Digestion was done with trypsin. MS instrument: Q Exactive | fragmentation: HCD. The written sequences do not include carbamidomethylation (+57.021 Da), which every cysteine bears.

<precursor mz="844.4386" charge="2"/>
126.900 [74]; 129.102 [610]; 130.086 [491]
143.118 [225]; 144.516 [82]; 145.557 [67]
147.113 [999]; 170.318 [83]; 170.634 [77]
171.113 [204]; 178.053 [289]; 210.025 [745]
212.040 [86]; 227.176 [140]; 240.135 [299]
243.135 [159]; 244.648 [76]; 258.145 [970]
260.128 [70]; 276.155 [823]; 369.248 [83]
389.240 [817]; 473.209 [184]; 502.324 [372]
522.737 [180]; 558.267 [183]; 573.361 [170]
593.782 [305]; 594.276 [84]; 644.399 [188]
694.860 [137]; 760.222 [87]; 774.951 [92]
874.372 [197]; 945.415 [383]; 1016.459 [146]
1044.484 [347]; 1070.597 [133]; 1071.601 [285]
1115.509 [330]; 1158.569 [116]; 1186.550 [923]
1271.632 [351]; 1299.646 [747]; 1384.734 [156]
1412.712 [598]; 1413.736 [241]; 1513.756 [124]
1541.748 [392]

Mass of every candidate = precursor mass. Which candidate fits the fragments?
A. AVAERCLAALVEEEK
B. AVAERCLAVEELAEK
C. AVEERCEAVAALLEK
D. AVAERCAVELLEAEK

AVEERCEAVAALLEK, listed as C.

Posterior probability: 99%
Ion assignments:
147.113 y1
276.155 y2
389.240 y3
502.324 y4
573.361 y5
644.399 y6
694.860 y12²⁺
171.113 b2
874.372 b7
945.415 b8
473.209 b8²⁺
1044.484 b9
522.737 b9²⁺
1115.509 b10
558.267 b10²⁺
1186.550 b11
593.782 b11²⁺
1299.646 b12
1412.712 b13
1541.748 b14
129.102 y1-H2O
130.086 y1-NH3
258.145 y2-H2O
143.118 a2
1384.734 a13
227.176 int LL
243.135 int LE
369.248 int AALL